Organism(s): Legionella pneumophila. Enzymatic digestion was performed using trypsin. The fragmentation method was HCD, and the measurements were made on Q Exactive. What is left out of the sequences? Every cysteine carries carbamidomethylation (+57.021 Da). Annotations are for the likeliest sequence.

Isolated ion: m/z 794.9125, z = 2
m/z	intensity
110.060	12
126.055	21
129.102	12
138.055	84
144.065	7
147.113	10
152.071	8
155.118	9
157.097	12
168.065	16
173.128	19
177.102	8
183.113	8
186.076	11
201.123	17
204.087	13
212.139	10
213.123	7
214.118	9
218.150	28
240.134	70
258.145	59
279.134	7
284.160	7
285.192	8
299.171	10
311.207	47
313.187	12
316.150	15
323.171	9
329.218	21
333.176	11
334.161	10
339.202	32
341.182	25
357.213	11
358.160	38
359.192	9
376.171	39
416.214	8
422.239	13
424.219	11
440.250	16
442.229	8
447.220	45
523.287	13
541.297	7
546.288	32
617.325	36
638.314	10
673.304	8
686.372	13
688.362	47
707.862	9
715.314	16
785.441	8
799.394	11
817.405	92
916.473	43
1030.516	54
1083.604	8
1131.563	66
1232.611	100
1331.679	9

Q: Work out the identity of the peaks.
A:
y(1) +K: 147.11
y(2) +A: 218.15
y(3) +D: 333.18
y(4) +N: 447.22
y(5) +V: 546.29
y(6) +A: 617.33
y(7) +A: 688.36
y(8) +E: 817.41
y(9) +V: 916.47
y(10) +N: 1030.52
y(11) +T: 1131.56
y(12) +T: 1232.61
y(13) +V: 1331.68
b(2) +VG: 157.10
b(3) +T: 258.15
b(4) +V: 357.21
y(2)-NH3: 201.12
y(3)-NH3: 316.15
y(8)-H2O: 799.39
y(14)-H2O(2+): 707.86
b(3)-H2O: 240.13
b(4)-H2O: 339.20
b(5)-H2O: 440.25
b(6)-H2O: 541.30
a(2): 129.10
a(4): 329.22
int. NV: 214.12
int. GTVT: 359.19
int. VTTN: 416.21

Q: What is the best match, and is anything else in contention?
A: VGTVTTNVEAAVNDAK (high)

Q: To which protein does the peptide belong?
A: Large ribosomal subunit protein uL1 (rplA, Q5ZYQ3), residues 142 to 157.

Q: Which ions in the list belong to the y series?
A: y1, y2, y3, y4, y5, y6, y7, y8, y9, y10, y11, y12 and y13.

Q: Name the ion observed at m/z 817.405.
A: The ion y(8) gives the peak at m/z 817.405; it corresponds to the last 8 residues (EAAVNDAK), charge 1+.

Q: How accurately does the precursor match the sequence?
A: Error 0.0 ppm vs. calculated m/z 794.9125.